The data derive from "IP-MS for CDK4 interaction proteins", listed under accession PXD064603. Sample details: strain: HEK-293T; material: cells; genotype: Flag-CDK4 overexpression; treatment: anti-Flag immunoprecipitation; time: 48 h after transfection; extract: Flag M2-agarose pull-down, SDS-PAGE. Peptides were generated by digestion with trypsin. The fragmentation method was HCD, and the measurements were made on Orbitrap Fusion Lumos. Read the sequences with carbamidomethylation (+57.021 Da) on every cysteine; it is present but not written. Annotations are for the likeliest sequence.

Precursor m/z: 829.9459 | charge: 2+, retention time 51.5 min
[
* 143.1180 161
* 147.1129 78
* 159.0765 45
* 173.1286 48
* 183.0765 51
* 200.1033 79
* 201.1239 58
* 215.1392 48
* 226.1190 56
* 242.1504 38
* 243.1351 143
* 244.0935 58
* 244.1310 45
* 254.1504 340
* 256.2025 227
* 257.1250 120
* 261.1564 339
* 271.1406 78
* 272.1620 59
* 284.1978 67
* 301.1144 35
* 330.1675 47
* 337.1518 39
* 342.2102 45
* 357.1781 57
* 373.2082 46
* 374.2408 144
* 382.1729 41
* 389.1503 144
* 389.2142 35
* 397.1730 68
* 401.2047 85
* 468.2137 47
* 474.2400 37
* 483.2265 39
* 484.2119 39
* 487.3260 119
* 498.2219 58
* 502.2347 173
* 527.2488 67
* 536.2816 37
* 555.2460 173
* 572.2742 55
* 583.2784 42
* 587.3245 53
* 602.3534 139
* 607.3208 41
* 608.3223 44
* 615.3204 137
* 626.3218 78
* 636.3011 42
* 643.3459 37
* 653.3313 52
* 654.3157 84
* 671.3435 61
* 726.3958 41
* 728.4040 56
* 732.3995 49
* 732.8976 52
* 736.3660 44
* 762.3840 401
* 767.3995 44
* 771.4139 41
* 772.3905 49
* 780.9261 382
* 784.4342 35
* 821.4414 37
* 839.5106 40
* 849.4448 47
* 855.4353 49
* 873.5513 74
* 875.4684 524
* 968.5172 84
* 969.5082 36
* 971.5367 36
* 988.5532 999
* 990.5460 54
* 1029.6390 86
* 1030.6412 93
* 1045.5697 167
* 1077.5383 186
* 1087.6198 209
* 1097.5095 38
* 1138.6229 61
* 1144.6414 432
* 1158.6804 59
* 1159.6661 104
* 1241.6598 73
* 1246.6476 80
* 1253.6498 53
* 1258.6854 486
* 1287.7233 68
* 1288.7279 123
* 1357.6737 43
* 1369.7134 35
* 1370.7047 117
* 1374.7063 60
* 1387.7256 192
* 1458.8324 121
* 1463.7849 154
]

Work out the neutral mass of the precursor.
It is 1657.877 Da, since (m/z − 1.00728) × 2 gives that value.

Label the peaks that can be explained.
y1 = 147.1129, b2 = 159.0765, internal SL-CO = 173.1286, internal SL = 201.1239, internal LE-CO = 215.1392, internal LE = 243.1351, internal EN = 244.0935, y2-NH3 = 244.1310, b3-H2O = 254.1504, y2 = 261.1564, internal NGV = 271.1406, b3 = 272.1620, internal ENG = 301.1144, internal SLE = 330.1675, internal LEN = 357.1781, a4 = 373.2082, y3 = 374.2408, internal LCD = 389.1503, b4 = 401.2047, y4 = 487.3260, b5-NH3 = 498.2219, internal LLCD = 502.2347, b6-NH3 = 555.2460, b6 = 572.2742, y5 = 602.3534, a7 = 643.3459, b7-H2O = 653.3313, b7-NH3 = 654.3157, b7 = 671.3435, y6 = 762.3840, b8-NH3 = 767.3995, y7 = 875.4684, y8 = 988.5532, y9 = 1087.6198, y10 = 1144.6414, y11-NH3 = 1241.6598, y11 = 1258.6854, y12-H2O = 1369.7134, y12-NH3 = 1370.7047, y12 = 1387.7256

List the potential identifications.
1. ASLENGVLLCDLINK (confidence 99%)

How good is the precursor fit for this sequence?
The deviation from the calculated m/z of 829.9427 is +3.8 ppm.